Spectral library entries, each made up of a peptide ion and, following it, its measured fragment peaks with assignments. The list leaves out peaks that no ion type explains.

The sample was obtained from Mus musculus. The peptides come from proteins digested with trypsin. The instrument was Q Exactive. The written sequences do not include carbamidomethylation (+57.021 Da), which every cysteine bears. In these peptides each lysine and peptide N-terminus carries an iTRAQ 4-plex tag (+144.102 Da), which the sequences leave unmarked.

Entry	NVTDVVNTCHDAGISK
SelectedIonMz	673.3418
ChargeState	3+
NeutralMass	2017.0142
(110.0710 508) [immonium H];(133.0430 90) [immonium C(cam)];
(145.1080 256) [cleaved tag];(186.1240 105) [internal VN-CO];
(198.0870 49) [internal NT-H2O];(214.1190 87) [internal VN];
(216.0970 68) [internal NT];(217.0820 50) [internal TD];
(231.1560 49) [a1];(253.0930 150) [internal HD];
(259.1520 310) [b1];(270.1030 32) [internal CH-CO];
(291.2150 472) [y1];(298.0970 65) [internal CH];
(316.1500 116) [internal VTD];(330.2260 79) [a2];
(358.2200 176) [b2];(360.2390 35) [y2-H2O];
(378.2470 605) [y2];(381.1520 35) [internal HDAG];
(413.1230 63) [internal CHD];(436.2410 82) [y7²⁺];
(441.2570 86) [b3-H2O];(459.2680 91) [b3];
(491.3330 95) [y3];(514.1720 31) [internal TCHD];
(548.3520 320) [y4];(556.2850 73) [b4-H2O];
(574.2950 1000) [b4];(619.3900 488) [y5];
(664.3270 32) [y11-H2O²⁺];(700.3230 48) [b11²⁺];
(716.4060 33) [y6-H2O];(734.4170 347) [y6];
(772.4330 224) [b6];(871.4760 161) [y7];
(886.4740 67) [b7];(969.5130 43) [b8-H2O];
(1031.5090 64) [y8];(1132.5490 30) [y9];
(1246.5970 38) [y10]
END
Reliability: 0.99

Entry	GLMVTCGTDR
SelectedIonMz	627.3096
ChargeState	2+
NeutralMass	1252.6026
(112.0870 79) [immonium R-NH3];(133.0430 59) [immonium C(cam)];
(145.1080 563) [cleaved tag];(158.0920 219) [y1-NH3];
(174.1350 130) [a1];(175.1190 1000) [y1];
(202.1300 308) [b1];(273.1190 78) [y2-NH3];
(287.2200 219) [a2];(315.2150 419) [b2];
(418.2610 162) [a3];(446.2550 380) [b3];
(517.3300 53) [a4];(545.3240 144) [b4];
(591.2180 64) [y5-NH3];(608.2460 102) [y5];
(692.2680 51) [y6-NH3];(709.2940 323) [y6];
(808.3610 280) [y7];(939.4030 262) [y8];
(1052.4871 115) [y9]
END
Reliability: 0.99

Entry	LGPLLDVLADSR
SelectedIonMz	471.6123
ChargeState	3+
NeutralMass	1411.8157
(145.1090 209) [cleaved tag];(158.0920 74) [y1-NH3];
(175.1190 132) [y1];(187.1080 93) [internal DV-CO];
(215.1030 24) [internal DV];(229.1180 67) [internal LD];
(230.1990 32) [a1];(244.1400 22) [y2-H2O];
(245.1240 91) [y2-NH3];(258.1930 88) [b1];
(262.1510 1000) [y2];(315.2140 82) [b2];
(360.1520 37) [y3-NH3];(377.1770 111) [y3];
(412.2670 29) [b3];(448.2150 360) [y4];
(497.3570 222) [a4];(525.3510 579) [b4];
(544.2750 25) [y5-NH3];(561.2990 400) [y5];
(610.4420 58) [a5];(638.4350 118) [b5];
(660.3680 110) [y6];(753.4630 693) [b6];
(775.3940 134) [y7];(852.5350 62) [b7]
END
Reliability: 0.99

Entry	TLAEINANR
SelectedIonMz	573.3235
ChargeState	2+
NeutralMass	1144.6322
(112.0870 105) [immonium R-NH3];(145.1080 702) [cleaved tag];
(158.0920 304) [y1-NH3];(175.1190 1000) [y1];
(218.1610 342) [a1];(246.1560 414) [b1];
(272.1350 146) [y2-NH3];(314.1710 85) [internal LAE];
(359.2410 204) [b2];(430.2780 248) [b3];
(457.2150 136) [y4-NH3];(474.2410 201) [y4];
(559.3210 433) [b4];(564.3180 88) [precursor-H2O²⁺];
(564.8120 123) [precursor-NH3²⁺];(587.3260 397) [y5];
(716.3690 359) [y6];(787.4050 654) [y7];
(900.4900 715) [y8]
END
Reliability: 0.99

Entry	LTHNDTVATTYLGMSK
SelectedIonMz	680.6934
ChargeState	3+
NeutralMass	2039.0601
(110.0710 947) [immonium H];(136.0760 324) [immonium Y];
(145.1080 716) [cleaved tag];(230.1980 102) [a1];
(258.1930 177) [b1];(291.2150 1000) [y1];
(363.1880 107) [b5²⁺];(378.2470 119) [y2];
(404.7070 170) [b6-H2O²⁺];(413.7110 124) [b6²⁺];
(498.7650 65) [b8²⁺];(566.3090 162) [y4]
END
Reliability: 0.99